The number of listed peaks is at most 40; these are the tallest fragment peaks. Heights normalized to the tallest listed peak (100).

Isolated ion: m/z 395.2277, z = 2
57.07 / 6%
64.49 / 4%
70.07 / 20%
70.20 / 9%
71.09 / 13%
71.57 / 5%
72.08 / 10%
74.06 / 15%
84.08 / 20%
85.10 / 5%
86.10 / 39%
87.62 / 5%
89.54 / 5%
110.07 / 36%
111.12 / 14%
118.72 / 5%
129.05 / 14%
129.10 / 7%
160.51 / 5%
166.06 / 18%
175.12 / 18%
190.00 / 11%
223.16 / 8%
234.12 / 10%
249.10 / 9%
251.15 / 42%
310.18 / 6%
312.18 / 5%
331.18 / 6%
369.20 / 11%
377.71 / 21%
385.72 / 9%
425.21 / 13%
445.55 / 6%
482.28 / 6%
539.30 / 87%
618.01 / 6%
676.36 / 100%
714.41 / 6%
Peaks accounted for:
175.12  y1
312.18  y2
369.20  y3
482.28  y4
539.30  y5
676.36  y6
251.15  b2
223.16  a2
86.10  imm. L/I
110.07  imm. H
Plausible peptides: {"LHGIGHR": "99%"}
PTMs: none
Elemental formula: C34H56N14O8
Cleavages seen: 6 of 6
Protein: Acetate kinase (ackA, Q9I5A4)
Taxon: Pseudomonas aeruginosa
Observed mass: 788.441 Da
Residues whose order the peaks leave open: none

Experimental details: Sampled organism(s): Pseudomonas aeruginosa BWHPSA046. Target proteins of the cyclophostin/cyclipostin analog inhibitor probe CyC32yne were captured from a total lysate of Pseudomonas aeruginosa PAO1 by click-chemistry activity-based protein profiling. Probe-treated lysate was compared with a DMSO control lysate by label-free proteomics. Sample conditions: strain: PAO1; material: total cell lysate; extract: streptavidin enrichment of desthiobiotin-clicked proteins. Digest: trypsin. Instrument for these spectra: Q Exactive Plus. Note that fragments of known charge are reported as if singly charged.